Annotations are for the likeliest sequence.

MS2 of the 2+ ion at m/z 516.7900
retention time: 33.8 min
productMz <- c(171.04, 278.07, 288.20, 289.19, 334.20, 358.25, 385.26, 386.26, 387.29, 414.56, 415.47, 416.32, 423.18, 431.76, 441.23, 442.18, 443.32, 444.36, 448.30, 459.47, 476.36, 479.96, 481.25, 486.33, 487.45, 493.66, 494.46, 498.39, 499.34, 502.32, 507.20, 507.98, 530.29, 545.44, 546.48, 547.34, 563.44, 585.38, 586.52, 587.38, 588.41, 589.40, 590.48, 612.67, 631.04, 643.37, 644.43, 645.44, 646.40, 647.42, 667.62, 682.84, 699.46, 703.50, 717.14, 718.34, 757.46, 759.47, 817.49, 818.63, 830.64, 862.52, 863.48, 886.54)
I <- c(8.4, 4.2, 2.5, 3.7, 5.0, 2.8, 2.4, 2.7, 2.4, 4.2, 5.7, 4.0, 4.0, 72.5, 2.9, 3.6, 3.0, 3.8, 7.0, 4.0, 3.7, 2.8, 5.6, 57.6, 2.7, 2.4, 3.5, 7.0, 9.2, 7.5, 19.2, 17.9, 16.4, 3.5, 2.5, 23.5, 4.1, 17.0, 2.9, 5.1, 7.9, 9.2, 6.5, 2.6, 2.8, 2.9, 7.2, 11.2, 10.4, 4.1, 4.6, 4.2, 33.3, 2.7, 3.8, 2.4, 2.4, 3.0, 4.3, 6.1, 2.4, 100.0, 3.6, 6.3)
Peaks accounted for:
- 486.33: y4
- 585.38: y5 +V
- 699.46: y6 +N
- 862.52: y7 +Y
- 431.76: y7(2+)
- 171.04: b2 +AV
- 334.20: b3 +Y
- 448.30: b4 +N
- 547.34: b5 +V
- 644.43: b6 +P
- 757.46: b7 +L
- 886.54: b8 +E
- 530.29: b5-NH3
- 487.45: y4+i
- 586.52: y5+i
- 863.48: y7+i
Potential peptides:
* AVYNVPLEK - 99%
PTMs: none
Calculated mass: 1031.5651 Da
Precursor error: +0.3 ppm
Matched intensity: 60%
Measured neutral mass: 1031.565 Da
Stretches of unproven order: A1-V2

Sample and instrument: Conditions of this sample: run type: fraction series; organism: Methanosaeta and Candidatus Velamenicoccus archaeovorus (enrichment culture); material: cells; medium: methanogenic medium with limonene as carbon source; extract: 10 000 S pellet (10kS cells); fraction: gel slice 01. Digestion of the proteins employed trypsin. Spectra from LTQ Orbitrap Velos, fragmentation method CID. Fragment tolerance: 0.5 m/z.